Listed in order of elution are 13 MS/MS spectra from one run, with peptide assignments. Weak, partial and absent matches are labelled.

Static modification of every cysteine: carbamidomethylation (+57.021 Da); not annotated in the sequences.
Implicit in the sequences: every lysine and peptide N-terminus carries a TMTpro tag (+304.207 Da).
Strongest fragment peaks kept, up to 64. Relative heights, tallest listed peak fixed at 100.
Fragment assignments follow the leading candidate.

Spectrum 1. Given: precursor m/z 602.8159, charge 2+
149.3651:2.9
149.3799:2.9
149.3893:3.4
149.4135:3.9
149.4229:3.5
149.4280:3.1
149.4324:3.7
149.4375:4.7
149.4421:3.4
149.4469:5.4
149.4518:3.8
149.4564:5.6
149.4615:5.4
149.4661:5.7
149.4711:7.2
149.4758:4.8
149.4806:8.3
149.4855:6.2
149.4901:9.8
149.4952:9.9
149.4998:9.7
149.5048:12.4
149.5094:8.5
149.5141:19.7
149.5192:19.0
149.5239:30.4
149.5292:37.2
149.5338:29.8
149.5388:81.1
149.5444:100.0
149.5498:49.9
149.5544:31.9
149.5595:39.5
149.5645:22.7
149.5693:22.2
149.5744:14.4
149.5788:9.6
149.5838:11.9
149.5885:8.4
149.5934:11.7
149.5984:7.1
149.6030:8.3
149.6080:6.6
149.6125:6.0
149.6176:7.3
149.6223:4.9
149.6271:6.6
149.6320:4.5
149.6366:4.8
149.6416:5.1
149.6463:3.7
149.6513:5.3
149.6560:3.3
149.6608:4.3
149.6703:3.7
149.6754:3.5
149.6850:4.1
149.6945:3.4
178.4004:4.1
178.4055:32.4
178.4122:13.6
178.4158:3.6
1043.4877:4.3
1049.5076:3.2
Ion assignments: none made
Peptide candidates: no reliable match

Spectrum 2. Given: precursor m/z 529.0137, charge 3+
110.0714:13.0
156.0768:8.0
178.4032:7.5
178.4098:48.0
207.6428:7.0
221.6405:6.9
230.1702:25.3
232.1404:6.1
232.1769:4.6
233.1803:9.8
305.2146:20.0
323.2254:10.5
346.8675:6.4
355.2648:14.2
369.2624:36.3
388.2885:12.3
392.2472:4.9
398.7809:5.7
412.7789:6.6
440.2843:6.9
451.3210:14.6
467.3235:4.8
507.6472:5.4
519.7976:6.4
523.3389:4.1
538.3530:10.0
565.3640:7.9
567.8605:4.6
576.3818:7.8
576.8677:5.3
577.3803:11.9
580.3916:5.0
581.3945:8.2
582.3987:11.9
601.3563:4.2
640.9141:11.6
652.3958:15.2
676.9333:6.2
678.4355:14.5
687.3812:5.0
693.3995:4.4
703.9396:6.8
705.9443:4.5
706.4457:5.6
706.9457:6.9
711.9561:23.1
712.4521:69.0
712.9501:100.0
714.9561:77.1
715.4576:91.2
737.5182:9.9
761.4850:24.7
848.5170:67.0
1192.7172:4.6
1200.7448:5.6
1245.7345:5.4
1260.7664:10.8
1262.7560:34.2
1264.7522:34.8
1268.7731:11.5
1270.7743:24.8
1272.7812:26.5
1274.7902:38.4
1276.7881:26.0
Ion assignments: none made
Peptide candidates: not identified

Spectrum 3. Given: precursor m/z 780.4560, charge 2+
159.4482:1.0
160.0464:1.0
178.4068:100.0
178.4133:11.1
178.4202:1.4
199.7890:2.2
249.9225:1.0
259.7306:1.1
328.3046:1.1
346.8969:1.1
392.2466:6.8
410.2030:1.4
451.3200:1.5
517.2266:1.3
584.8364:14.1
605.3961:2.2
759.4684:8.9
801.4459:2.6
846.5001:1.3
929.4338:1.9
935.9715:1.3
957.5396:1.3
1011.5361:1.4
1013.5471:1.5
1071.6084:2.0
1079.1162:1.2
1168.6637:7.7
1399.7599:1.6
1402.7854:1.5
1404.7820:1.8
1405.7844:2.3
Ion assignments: y9^2 at 584.8364; y5 at 759.4684; y9 at 1168.6637; b1 at 392.2466; b5 at 801.4459; y3 at 605.3961; y8 at 1071.6084; y1 at 451.3200; int PPQS at 410.2030; y6 at 846.5001; y7-NH3 at 957.5396
Peptide candidates:
1) SPPQSPGPGK	0.95
Cleavages seen: 6 of 9; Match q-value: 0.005; Taxon: Homo sapiens

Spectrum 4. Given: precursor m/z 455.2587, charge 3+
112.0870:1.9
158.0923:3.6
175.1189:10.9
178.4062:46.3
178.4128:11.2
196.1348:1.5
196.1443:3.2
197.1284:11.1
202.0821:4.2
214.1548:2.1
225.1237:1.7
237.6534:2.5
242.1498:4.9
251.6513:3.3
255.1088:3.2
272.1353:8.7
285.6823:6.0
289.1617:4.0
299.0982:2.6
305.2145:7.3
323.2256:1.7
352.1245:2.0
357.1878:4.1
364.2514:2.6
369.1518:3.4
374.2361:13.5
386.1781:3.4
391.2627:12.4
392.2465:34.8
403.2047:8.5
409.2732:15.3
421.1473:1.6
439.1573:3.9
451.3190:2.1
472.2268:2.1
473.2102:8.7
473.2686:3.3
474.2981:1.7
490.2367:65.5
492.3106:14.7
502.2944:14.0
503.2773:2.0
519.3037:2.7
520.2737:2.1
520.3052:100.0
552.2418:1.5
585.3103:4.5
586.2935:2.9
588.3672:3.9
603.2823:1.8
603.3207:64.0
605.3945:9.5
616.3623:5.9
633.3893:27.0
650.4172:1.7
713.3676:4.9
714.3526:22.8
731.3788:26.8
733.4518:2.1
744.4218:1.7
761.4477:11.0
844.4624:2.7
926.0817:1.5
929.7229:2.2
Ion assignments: b2 at 520.3052; y4 at 490.2367; y5 at 603.3207; b1 at 392.2465; b3 at 633.3893; y6 at 731.3788; y6-NH3 at 714.3526; a2 at 492.3106; b2-H2O at 502.2944; b4 at 761.4477; y1 at 175.1189; a3 at 605.3945; y2-NH3 at 272.1353; y4-NH3 at 473.2102; y3 at 403.2047; intact tag at 305.2145; b3-NH3 at 616.3623; int QL at 242.1498; y6-H2O at 713.3676; y5-H2O at 585.3103; int SN at 202.0821; y6-H2O^2 at 357.1878; y2 at 289.1617; y1-NH3 at 158.0923; y3-NH3 at 386.1781; y5-NH3 at 586.2935; y7 at 844.4624; a1 at 364.2514; y4-H2O at 472.2268; a4 at 733.4518; int QL-CO at 214.1548; b2-NH3 at 503.2773; imm R-NH3 at 112.0870; b4-NH3 at 744.4218
Peptide candidates:
1) SQLQISNNR	0.99
Cleavages seen: 8 of 8; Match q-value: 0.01; Taxon: Homo sapiens

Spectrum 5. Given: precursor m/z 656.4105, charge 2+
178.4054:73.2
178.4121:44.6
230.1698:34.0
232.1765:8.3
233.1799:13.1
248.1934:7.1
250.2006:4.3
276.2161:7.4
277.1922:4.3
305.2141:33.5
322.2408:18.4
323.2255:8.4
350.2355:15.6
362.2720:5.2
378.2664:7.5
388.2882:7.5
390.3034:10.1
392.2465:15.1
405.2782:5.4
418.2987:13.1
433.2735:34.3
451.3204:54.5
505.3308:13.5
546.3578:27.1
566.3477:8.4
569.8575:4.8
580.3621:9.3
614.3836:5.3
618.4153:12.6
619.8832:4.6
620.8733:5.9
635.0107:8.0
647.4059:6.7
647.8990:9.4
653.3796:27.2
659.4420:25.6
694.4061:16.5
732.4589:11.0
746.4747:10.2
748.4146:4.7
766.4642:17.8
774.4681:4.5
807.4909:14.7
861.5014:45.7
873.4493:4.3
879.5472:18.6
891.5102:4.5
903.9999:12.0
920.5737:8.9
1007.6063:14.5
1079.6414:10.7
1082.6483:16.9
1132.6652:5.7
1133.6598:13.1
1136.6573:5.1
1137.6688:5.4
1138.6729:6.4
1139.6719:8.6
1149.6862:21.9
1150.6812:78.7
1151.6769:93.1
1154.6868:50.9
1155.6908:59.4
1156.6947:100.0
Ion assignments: y1 at 451.3204; b6 at 861.5014; b2 at 433.2735; intact tag at 305.2141; y3 at 653.3796; b3 at 546.3578; b4 at 659.4420; y5 at 879.5472; y4 at 766.4642; b5 at 746.4747; p-NH3^2 at 647.8990; y2 at 566.3477; p-H2O^2 at 647.4059; a2 at 405.2782
Peptide candidates:
1) AGLLSDK	0.60

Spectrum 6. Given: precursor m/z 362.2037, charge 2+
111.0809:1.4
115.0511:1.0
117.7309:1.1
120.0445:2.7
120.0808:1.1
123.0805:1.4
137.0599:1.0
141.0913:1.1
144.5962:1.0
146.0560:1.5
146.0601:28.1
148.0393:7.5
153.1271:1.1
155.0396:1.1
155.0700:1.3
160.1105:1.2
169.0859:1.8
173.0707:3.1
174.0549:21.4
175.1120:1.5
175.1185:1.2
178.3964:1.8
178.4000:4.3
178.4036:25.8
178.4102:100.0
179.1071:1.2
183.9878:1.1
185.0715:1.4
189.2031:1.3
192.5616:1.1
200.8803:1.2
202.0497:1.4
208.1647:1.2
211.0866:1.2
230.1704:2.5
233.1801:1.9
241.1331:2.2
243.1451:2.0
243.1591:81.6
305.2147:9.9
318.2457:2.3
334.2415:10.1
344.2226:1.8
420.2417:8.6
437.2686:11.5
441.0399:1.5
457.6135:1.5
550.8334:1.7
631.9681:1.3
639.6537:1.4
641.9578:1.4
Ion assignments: none made
Peptide candidates: none found

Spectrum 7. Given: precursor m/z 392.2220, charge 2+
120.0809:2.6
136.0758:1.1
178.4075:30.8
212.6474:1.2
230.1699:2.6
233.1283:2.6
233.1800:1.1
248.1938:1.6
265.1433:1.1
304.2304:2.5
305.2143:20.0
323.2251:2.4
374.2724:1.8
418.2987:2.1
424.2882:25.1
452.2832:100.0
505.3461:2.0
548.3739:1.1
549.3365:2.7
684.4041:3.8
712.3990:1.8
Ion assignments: none made
Peptide candidates: unassigned

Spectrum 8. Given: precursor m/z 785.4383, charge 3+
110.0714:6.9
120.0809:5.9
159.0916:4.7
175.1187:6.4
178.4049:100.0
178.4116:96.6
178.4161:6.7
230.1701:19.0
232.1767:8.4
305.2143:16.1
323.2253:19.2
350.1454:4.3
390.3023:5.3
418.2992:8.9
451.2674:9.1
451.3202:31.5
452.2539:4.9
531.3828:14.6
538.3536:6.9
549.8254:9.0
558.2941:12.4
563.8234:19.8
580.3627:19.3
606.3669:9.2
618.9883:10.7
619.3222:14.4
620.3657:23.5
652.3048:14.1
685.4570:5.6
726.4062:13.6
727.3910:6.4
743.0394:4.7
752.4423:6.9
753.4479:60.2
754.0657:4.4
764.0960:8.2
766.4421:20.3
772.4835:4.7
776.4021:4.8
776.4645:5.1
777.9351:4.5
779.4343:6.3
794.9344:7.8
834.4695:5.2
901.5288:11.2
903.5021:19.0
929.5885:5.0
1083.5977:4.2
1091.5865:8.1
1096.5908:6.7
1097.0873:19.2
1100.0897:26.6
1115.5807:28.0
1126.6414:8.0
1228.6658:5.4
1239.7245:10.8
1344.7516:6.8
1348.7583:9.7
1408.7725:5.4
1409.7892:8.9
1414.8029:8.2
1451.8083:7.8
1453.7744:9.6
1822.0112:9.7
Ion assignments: none made
Peptide candidates: unknown

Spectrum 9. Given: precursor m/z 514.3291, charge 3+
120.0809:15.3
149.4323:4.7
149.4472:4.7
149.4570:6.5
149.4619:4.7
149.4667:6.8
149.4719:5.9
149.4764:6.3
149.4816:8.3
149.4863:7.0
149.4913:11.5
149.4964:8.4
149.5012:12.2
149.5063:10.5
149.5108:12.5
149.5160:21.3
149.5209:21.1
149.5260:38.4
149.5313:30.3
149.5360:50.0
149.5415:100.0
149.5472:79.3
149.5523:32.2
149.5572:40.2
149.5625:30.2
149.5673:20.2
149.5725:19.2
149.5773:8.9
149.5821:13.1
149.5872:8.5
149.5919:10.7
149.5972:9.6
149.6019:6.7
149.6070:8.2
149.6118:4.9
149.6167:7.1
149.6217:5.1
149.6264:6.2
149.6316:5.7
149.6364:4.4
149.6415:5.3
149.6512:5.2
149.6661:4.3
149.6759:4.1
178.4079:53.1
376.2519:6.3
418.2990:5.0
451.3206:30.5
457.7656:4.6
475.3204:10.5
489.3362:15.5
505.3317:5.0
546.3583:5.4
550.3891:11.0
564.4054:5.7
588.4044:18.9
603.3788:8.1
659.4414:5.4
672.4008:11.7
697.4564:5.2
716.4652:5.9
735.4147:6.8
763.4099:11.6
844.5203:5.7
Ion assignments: y1 at 451.3206; b3 at 588.4044; imm F at 120.0809; y2 at 550.3891; b2 at 475.3204; b1 at 376.2519; b5 at 716.4652; b6 at 844.5203; b4 at 659.4414; y3 at 697.4564
Peptide candidates:
1) AVLAGQFVK	0.90
Cleavages seen: 8 of 8; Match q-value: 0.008; Taxon: Homo sapiens

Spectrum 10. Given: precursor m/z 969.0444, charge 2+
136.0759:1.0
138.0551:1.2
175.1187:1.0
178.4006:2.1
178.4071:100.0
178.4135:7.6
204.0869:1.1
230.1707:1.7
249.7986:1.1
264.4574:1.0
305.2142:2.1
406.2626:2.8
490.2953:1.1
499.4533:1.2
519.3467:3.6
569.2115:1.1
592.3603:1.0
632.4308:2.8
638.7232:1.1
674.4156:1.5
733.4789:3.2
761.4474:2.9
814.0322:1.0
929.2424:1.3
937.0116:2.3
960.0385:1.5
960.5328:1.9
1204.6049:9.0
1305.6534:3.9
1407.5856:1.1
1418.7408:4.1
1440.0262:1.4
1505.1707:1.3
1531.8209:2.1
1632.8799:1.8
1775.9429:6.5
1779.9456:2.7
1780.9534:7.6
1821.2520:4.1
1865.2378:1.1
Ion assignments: none made
Peptide candidates: no confident match

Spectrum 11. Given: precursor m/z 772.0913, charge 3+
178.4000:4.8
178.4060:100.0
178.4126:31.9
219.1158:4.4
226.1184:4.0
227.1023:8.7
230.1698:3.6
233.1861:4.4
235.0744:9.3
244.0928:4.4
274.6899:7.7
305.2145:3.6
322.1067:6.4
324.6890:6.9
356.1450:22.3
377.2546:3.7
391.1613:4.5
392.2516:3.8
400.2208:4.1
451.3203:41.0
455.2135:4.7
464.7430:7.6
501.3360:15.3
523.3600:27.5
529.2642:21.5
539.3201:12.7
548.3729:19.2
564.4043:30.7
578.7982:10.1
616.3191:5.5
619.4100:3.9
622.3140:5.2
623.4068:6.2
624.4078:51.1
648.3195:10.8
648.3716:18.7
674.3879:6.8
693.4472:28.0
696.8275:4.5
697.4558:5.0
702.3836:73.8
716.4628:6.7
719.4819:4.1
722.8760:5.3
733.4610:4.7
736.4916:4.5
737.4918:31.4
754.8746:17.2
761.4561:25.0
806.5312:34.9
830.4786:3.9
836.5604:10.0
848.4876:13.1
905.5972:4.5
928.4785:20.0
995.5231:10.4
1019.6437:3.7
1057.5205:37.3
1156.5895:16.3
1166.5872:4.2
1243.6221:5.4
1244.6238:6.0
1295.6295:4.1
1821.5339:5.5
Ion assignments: none made
Peptide candidates: unassigned

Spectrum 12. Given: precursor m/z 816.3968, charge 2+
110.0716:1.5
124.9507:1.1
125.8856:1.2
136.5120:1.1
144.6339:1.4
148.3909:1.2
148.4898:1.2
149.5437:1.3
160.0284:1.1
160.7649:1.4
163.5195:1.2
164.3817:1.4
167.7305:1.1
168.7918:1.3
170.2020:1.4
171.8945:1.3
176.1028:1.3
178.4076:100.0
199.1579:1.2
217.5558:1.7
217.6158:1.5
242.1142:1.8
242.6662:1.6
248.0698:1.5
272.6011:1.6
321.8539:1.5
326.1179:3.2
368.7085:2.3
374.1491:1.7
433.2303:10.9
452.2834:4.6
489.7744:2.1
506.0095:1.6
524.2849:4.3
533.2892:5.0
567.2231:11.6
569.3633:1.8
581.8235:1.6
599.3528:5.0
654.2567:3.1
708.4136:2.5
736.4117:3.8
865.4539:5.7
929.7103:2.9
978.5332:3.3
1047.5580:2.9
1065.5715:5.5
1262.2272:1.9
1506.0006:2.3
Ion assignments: none made
Peptide candidates: unassigned

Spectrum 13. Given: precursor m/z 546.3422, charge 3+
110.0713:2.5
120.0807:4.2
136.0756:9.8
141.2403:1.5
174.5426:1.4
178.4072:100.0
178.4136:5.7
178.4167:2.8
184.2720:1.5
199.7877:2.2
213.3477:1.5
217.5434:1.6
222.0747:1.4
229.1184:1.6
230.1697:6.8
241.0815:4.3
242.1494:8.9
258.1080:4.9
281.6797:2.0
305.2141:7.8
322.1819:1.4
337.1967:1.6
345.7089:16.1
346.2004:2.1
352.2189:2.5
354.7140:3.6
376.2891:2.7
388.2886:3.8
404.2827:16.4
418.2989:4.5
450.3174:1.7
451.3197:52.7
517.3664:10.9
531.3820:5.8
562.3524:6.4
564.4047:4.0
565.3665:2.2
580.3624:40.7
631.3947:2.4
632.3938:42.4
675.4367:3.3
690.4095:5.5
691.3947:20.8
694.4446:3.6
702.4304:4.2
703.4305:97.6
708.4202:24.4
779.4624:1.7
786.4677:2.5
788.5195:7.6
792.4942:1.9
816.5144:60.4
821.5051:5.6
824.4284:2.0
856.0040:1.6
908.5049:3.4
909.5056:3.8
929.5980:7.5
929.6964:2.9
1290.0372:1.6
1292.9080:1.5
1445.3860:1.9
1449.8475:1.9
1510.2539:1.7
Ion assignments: b4 at 703.4305; b5 at 816.5144; y1 at 451.3197; b3 at 632.3938; y2 at 580.3624; y3 at 708.4202; y3-NH3 at 691.3947; b1 at 404.2827; y3-H2O^2 at 345.7089; b2 at 517.3664; int IQ at 242.1494; intact tag at 305.2141; a5 at 788.5195; b6 at 929.5980; y2-H2O at 562.3524; y4 at 821.5051; y3-H2O at 690.4095; int QE at 258.1080; y3^2 at 354.7140; a4 at 675.4367; a1 at 376.2891; y3-NH3^2 at 346.2004; y2-H2O^2 at 281.6797; int LD at 229.1184
Peptide candidates:
1) VLDAIIQEK	0.98
Cleavages seen: 8 of 8; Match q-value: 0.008; Taxon: Homo sapiens

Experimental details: Taxonomy: Homo sapiens. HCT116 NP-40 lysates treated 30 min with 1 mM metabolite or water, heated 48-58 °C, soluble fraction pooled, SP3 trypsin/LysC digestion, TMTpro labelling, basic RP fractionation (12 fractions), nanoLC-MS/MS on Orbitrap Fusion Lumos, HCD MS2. Sample conditions: strain: HCT116; material: cell lysate; extract: soluble fraction after 48-58 °C heat gradient; multiplexed treatments: water control, O-acetyl-ADP-ribose, ADP-ribose, nicotinamide, NAD, AMP (1 mM each). The protease here was trypsin. The instrument in this experiment was Orbitrap Fusion Lumos; ions were fragmented by HCD.